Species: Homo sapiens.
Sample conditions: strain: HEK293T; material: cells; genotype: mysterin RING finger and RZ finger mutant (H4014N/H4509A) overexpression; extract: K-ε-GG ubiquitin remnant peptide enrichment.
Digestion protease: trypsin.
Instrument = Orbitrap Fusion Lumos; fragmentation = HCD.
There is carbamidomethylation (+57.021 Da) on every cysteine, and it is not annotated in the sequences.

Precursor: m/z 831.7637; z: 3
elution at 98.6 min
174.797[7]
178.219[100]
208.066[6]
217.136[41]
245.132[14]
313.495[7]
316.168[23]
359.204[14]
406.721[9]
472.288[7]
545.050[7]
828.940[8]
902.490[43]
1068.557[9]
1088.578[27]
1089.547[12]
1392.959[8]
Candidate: MIAILTENYGGK[+114.0429]WPFWLSPR [0.90]
Modified residues: a diglycine remnant of ubiquitin on K12
Chemical formula: C118H173N29O29S
Theoretical neutral mass: 2492.2675 Da
Precursor error: +0.7 ppm
Share of listed intensity explained: 50%
Taxon: Homo sapiens
Observed mass: 2492.269 Da
Annotation: 902.490 is y7, 217.136 is a2, 1088.578 is y8, 316.168 is b3, 359.204 is y3, 245.132 is b2, 472.288 is y4